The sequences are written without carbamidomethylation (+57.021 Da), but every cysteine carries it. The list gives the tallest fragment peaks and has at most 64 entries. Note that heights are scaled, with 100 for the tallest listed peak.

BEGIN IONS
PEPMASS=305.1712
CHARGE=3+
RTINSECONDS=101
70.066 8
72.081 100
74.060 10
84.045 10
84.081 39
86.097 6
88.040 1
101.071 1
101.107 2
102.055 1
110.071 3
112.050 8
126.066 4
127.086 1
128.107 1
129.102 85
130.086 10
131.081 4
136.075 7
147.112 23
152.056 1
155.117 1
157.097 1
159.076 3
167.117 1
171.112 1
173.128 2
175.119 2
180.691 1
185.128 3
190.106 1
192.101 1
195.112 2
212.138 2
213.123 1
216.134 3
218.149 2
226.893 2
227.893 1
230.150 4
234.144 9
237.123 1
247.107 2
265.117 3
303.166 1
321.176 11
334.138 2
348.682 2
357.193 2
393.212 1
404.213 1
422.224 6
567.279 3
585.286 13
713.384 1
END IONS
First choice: VTKYTSSK
Est. probability: 0.99
Other possibilities: nothing close
Mods: none
Precursor mass error: +0.1 ppm
Cleavages seen: 6 of 7
Termini: one end was not made by the enzyme
Order not fixed by the main ion series: V1-T2
Peak labels: 72.081 = Imm-V, 129.102 = y1-H2O, 84.081 = Imm-K-NH3, 147.112 = y1, 585.286 = y5, 321.176 = y3, 130.086 = y1-NH3, 74.060 = y1²⁺, 234.144 = y2, 136.075 = Imm-Y, 422.224 = y4, 230.150 = internal-TK, 265.117 = internal-YT, 216.134 = y2-H2O, 567.279 = y5-H2O, 212.138 = internal-TK-H2O, 173.128 = a2, 101.107 = Imm-K, 348.682 = y6-NH3²⁺, 357.193 = y6²⁺, 247.107 = internal-YT-H2O, 237.123 = internal-YT-CO, 393.212 = internal-TKY, 404.213 = y4-H2O, 303.166 = y3-H2O, 713.384 = y6

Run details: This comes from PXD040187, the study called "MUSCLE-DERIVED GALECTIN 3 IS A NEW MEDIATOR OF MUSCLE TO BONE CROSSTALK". The sample comes from Mus musculus. The digest was prepared with trypsin. Acquisition instrument: Q Exactive.